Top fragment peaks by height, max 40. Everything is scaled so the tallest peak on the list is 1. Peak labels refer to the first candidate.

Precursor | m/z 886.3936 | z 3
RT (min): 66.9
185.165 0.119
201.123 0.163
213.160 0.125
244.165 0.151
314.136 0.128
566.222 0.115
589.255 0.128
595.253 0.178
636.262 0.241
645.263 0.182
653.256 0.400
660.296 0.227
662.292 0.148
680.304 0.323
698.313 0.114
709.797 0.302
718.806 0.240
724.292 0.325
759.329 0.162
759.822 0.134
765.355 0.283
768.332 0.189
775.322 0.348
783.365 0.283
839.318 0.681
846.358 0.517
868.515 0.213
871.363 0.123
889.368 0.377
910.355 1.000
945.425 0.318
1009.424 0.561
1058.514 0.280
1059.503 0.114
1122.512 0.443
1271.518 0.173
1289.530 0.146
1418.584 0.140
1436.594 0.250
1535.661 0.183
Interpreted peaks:
566.222,y(4)
653.256,y(5) +S
724.292,y(6) +A
839.318,y(7) +N[Deamidated]
910.355,y(8) +A
1009.424,y(9) +V
1122.512,y(10) +L
889.368,b(8)
1289.530,b(12)
645.263,b(12)²⁺
1436.594,b(13) +F
718.806,b(13)²⁺
1535.661,b(14) +V
768.332,b(14)²⁺
589.255,y(5)-CH4SO
660.296,y(6)-CH4SO
775.322,y(7)-CH4SO
846.358,y(8)-CH4SO
945.425,y(9)-CH4SO
1058.514,y(10)-CH4SO
871.363,b(8)-H2O
1271.518,b(12)-H2O
636.262,b(12)-H2O²⁺
1418.584,b(13)-H2O
709.797,b(13)-H2O²⁺
759.329,b(14)-H2O²⁺
185.165,int. VL-CO
213.160,int. VL
314.136,int. PTD
Peptide matches:
1. YVHDGSETPTDSFVLVAN[Deamidated]ASEM[Oxidation]DR: strong, 90%
Chemical formula: C112H169N29O44S; Monoisotopic mass: 2656.1599 Da; Mass error: -0.3 ppm; Cleavages seen: 10 of 23; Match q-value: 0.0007

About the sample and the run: Sample organism: Cricetulus griseus. Sample details: strain: CHO cells; material: cells; extract: cell surface capture N-glycopeptides (biotin hydrazide, streptavidin, PNGaseF release). The sample was digested using trypsin. Analysis was carried out on Q Exactive HF-X.